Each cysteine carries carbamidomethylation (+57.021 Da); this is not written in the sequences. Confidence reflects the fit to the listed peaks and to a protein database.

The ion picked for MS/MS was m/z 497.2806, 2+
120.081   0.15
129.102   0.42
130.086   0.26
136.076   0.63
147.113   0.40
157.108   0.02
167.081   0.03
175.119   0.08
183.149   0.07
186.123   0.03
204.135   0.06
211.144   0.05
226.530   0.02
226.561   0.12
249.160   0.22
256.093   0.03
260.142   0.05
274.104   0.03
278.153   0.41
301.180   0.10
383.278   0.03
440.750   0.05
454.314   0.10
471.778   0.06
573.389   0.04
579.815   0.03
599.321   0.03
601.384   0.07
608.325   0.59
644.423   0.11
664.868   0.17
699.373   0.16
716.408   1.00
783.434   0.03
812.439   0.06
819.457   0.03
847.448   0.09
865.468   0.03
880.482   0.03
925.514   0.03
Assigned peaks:
* 147.113 = y1
* 278.153 = y2
* 383.278 = b3
* 454.314 = b4
* 601.384 = b5
* 716.408 = b6
* 847.448 = b7
* 129.102 = y1-H2O
* 130.086 = y1-NH3
* 260.142 = y2-H2O
* 573.389 = a5
* 819.457 = a7
* 120.081 = F immonium
Suggested sequence: RLLAFDMK, firm, 99%
PTMs: none
Source protein: Phosphoglycerate dehydrogenase-like oxidoreductase (Ferpe_0341, H9UAD9)
Position in protein: 157-164
Species: Fervidobacterium pennivorans
Measured neutral mass: 992.547 Da

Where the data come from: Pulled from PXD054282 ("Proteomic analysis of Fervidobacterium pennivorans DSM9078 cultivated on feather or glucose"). Source species: Fervidobacterium pennivorans DSM 9078. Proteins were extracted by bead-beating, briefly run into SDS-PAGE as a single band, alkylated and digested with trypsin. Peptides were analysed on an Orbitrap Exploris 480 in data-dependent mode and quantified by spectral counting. Sample conditions: strain: DSM 9078; genome: CP003260. The proteins were cleaved with trypsin. Instrument of acquisition: Orbitrap Exploris 480.